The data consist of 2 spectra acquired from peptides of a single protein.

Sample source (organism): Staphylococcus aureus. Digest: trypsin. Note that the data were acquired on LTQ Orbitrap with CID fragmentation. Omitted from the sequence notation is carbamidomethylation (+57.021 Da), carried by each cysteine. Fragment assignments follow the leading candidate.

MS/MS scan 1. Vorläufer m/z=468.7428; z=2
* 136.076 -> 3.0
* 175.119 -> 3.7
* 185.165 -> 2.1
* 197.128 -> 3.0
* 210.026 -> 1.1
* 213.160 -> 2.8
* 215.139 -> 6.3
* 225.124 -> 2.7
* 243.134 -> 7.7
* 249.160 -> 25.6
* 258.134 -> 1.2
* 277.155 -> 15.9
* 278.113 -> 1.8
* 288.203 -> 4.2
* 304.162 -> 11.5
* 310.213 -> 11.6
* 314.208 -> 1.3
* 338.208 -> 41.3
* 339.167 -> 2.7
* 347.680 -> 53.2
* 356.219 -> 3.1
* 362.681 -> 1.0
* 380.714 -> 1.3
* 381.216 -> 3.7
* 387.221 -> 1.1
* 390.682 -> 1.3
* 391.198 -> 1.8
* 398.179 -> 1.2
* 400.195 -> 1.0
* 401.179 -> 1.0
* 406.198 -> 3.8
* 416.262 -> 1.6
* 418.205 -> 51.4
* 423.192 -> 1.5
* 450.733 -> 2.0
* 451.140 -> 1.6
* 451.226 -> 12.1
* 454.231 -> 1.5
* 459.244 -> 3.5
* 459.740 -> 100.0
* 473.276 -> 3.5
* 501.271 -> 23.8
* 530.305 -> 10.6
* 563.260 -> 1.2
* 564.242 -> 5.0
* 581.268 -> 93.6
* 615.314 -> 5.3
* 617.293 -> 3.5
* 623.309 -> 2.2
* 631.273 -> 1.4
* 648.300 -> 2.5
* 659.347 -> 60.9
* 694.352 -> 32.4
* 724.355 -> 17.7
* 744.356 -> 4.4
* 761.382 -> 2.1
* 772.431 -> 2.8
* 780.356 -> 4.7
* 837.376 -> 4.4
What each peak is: y1+ = 175.12, y2+ = 304.16, y3+ = 418.21, y4+ = 581.27, y5+ = 694.35, y5++ = 347.68, b2+ = 243.13, b3+ = 356.22, y3-H2O+ = 400.20, y3-NH3+ = 401.18, y4-H2O+ = 563.26, y4-NH3+ = 564.24, y5-NH3++ = 339.17, b2-H2O+ = 225.12, b3-H2O+ = 338.21, b4-H2O+ = 501.27, b5-H2O+ = 615.31, b6-H2O+ = 744.36, a2+ = 215.14, parent-H2O++ = 459.74, internal IY-CO = 249.16, internal IY = 277.16, internal YN = 278.11, internal IYN = 391.20, Imm-Y = 136.08
Top hit: EIIYNER - 99%

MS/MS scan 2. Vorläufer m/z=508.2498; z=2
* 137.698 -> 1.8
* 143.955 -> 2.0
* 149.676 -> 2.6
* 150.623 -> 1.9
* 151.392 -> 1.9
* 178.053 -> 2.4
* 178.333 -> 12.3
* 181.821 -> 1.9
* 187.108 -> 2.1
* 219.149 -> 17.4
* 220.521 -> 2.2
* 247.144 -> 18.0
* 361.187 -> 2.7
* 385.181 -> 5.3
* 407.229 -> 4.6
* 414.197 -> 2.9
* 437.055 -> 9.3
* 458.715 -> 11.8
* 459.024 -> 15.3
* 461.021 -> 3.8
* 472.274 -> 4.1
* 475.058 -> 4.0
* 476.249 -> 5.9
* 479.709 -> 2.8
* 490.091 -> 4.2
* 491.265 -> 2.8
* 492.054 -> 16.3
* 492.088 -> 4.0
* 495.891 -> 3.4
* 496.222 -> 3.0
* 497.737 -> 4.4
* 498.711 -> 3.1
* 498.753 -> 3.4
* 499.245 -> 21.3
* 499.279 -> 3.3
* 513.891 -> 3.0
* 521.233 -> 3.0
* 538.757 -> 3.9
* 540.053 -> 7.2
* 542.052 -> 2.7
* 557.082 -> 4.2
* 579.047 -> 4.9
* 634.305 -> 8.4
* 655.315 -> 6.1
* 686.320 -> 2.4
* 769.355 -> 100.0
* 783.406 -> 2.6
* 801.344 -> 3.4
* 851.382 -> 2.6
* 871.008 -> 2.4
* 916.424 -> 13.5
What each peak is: y3+ = 407.23, y5+ = 655.32, y6+ = 769.36, y6++ = 385.18, y7+ = 916.42, y7++ = 458.72, b2+ = 247.14, b3+ = 361.19, b7-H2O+ = 851.38, a2+ = 219.15, parent-CH4SO++ = 476.25, parent-H2O++ = 499.25
Top hit: VFNM(ox)TPYK - 95%

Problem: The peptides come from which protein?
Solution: Protein translocase subunit SecA 1 (secA1, Q99VM2).

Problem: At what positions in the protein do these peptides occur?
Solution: VFNMTPYK (82-89), EIIYNER (614-620).

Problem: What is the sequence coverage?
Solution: The peptides include 15 of the 843 residues of the protein (2%).